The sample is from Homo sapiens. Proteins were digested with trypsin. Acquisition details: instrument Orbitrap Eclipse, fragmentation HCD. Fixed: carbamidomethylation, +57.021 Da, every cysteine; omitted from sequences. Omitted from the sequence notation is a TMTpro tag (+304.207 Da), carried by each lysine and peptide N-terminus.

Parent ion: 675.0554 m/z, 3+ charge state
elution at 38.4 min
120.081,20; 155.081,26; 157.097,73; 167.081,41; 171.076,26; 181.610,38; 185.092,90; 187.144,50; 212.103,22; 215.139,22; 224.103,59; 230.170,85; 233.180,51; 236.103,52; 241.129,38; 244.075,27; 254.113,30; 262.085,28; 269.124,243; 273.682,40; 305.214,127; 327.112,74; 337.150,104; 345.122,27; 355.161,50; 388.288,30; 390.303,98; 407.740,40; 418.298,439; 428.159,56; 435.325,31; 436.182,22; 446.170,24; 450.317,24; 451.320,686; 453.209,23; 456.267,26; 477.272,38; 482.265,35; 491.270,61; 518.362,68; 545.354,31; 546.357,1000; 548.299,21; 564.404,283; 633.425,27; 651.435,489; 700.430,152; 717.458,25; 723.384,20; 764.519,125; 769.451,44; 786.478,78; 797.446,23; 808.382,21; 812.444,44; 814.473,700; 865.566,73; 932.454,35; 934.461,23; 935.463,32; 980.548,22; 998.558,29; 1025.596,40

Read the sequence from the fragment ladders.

The neutral mass is 2022.144 Da for the 3+ precursor at m/z 675.0554.

y ladder as read from the C-terminus, with water plus a proton (19.018) as the base:
y1 451.320: +432.302 = K(+304.21)
y2 564.404: +113.084 = L/I
y3 651.435: +87.031 = S
y4 764.519: +113.084 = L/I
y5 865.566: +101.047 = T
y6 1025.596: +160.030 = C(+57.02)
Final y -> MH+: 997.56 = an unread stretch

b series, reading in from the N-terminus, initial value a proton (1.007):
b1 418.298: +417.291 = L/I with the terminal +304.21
b2 546.357: +128.059 = Q
b4 700.430: +154.073 = tentatively G + P, order unknown
b5 814.473: +114.043 = N
b7 998.558: +184.085 = tentatively P + S, order unknown

Partial sequence: LQ[154.073]N[184.085]CTLSLK. Any L could be I.

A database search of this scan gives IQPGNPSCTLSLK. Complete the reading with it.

PG weighs 154.074, for the gap of 154.073.
PS weighs 184.085, for the gap of 184.085.
Whole peptide: calculated 2022.143 Da, measured 2022.144.

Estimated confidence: 99%
Peak annotations: 155.081 (int(PG)); 157.097 (int(PS-CO)); 167.081 (int(PS-H2O)); 185.092 (int(PS)); 187.144 (int(TL-CO)); 212.103 (int(NP)); 215.139 (int(TL)); 244.075 (int(CT-H2O)); 262.085 (int(CT)); 269.124 (int(PGN)); 305.214 (whole tag); 327.112 (int(PSC-H2O)); 345.122 (int(PSC)); 390.303 (a1); 418.298 (b1); 446.170 (int(PSCT)); 451.320 (y1); 453.209 (int(PGNPS)); 518.362 (a2); 546.357 (b2); 548.299 (y7-NH3^2); 564.404 (y2); 633.425 (y3-H2O); 651.435 (y3); 700.430 (b4); 764.519 (y4); 786.478 (a5); 797.446 (b5-NH3); 814.473 (b5); 865.566 (y5); 980.548 (b7-H2O); 998.558 (b7); 1025.596 (y6)